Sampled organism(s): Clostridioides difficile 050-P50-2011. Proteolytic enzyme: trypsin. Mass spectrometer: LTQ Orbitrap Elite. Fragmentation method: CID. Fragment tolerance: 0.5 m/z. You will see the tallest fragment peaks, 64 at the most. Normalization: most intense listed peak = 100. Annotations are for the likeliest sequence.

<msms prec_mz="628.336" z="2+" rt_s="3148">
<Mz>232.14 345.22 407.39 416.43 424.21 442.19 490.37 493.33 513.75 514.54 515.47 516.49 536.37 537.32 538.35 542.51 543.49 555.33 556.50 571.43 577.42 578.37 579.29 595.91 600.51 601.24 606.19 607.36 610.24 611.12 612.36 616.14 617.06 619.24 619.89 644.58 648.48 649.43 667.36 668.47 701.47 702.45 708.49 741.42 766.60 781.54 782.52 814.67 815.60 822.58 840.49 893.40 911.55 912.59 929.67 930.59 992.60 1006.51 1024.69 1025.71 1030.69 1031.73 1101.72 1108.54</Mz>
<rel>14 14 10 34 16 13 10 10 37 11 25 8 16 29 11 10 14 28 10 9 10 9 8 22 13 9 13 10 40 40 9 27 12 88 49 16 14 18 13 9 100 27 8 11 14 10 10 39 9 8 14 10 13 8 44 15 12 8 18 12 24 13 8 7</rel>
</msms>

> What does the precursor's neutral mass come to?
1254.657 Da, which is the difference m/z − 1.00728 multiplied by 2.

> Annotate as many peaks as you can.
232.14	y2+
345.22	y3+
416.43	y4+
442.19	b5+
515.47	y5+
516.49	y5+ isotope
537.32	b6-H2O+
538.35	b6-H2O+ isotope
555.33	b6+
556.50	b6+ isotope
619.24	prec-H2O++
644.58	y6+
701.47	y7+
702.45	y7+ isotope
741.42	b8+
814.67	y8+
815.60	y8+ isotope
822.58	b9-H2O+
840.49	b9+
911.55	b10+
929.67	y9+
930.59	y9+ isotope
1024.69	b11+
1025.71	b11+ isotope
1030.69	y10+
1031.73	y10+ isotope
1101.72	y11+

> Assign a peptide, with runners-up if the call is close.
* GPATDLGEVALGR	0.99

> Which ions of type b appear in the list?
b5, b6, b8, b9, b10 and b11.